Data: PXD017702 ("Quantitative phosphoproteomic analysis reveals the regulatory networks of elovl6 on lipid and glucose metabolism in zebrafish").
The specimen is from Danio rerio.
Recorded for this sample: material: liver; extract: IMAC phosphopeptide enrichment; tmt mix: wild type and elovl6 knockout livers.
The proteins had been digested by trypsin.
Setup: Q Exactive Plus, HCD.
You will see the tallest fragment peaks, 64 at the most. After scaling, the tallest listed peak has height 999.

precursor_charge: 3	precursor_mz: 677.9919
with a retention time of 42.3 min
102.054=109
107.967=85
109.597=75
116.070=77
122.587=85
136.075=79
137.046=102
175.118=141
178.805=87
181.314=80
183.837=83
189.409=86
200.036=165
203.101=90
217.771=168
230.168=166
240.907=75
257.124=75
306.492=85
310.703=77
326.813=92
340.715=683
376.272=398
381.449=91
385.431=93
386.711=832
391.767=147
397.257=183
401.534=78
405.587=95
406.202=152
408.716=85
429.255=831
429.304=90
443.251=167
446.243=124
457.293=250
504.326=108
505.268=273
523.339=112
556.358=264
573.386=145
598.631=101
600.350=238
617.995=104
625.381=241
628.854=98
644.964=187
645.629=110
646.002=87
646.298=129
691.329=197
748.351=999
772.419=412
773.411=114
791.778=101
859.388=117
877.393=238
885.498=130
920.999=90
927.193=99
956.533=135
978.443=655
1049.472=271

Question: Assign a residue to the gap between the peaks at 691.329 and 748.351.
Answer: The gap amounts to 57.022; the matching residue is glycine (G) at residue mass 57.021.

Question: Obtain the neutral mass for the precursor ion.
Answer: That works out to 2030.954 Da: (m/z − 1.00728) × 3.

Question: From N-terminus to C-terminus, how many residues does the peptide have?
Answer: 17 residues.

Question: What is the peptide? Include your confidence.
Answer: (+229.16)-NIVS(+79.97)M(+15.99)IATEGGEVSGSR 0.99

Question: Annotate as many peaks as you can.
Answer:
748.351,y8
978.443,y10
772.419,b5-H3PO4
505.268,y5
1049.472,y11
556.358,b3
457.293,b2
625.381,b4-H3PO4
877.393,y9
691.329,y7
230.168,tag ion
406.202,y4
175.118,y1
956.533,b7-H3PO4
885.498,b6-H3PO4
646.298,y13-H2O 2+
859.388,y9-H2O
102.054,imm. E

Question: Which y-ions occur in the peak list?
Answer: y1, y4, y5, y7, y8, y9, y10 and y11.

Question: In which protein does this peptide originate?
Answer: Ras-interacting protein 1 isoform X1 (rasip1, A0AC58HF53), residues 342 to 358.

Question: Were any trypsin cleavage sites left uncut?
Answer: None present.

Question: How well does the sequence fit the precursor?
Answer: Error -0.4 ppm vs. calculated m/z 677.9922.